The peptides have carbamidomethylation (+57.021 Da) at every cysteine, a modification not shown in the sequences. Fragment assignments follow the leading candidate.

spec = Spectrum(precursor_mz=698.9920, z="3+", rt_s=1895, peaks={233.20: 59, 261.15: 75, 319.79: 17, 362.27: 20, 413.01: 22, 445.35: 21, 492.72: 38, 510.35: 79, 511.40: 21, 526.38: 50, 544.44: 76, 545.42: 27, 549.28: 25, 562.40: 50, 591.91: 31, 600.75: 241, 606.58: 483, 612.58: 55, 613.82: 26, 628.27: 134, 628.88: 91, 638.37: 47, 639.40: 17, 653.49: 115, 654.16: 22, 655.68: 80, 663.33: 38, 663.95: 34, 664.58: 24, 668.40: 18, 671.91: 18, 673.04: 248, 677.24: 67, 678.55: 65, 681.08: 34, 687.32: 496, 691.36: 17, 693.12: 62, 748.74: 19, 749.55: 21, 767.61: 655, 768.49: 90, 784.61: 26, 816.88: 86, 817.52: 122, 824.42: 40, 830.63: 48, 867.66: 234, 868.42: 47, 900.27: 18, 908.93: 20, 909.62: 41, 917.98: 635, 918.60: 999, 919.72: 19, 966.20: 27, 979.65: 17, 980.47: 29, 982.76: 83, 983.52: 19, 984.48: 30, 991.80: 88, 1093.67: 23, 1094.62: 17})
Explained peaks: 233.20 (a2), 261.15 (b2), 362.27 (b3), 445.35 (b4-18), 492.72 (y9^2+), 510.35 (y4), 511.40 (y4 isotope), 544.44 (b5-18), 545.42 (b5-18 isotope), 549.28 (y10^2+), 562.40 (b5), 606.58 (y16-18^3+), 638.37 (y6), 639.40 (y6 isotope), 767.61 (y13^2+ or y7), 816.88 (y14^2+), 824.42 (y8), 867.66 (y15^2+), 917.98 (y16^2+), 980.47 (b8-18), 982.76 (y17-18^2+), 984.48 (y9), 991.80 (y17^2+), 1093.67 (b9-18), 1094.62 (b9-18 isotope)
Top hit: LFTTVFCELCGEGAPEHK, low or IFTTVFCELCGEGAPEHK, low
These differ only by I and L, which have the same mass.
Measured neutral mass: 2093.954 Da

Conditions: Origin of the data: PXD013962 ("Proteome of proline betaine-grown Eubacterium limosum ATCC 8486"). Organism(s): Eubacterium limosum. The sample: strain: ATCC 8486; material: cells; medium: defined medium with 50 mM proline betaine; treatment: growth substrate proline betaine. Digestion enzyme: trypsin. Acquisition was done on Orbitrap Fusion. Expect fragment mass errors of up to 0.5 m/z.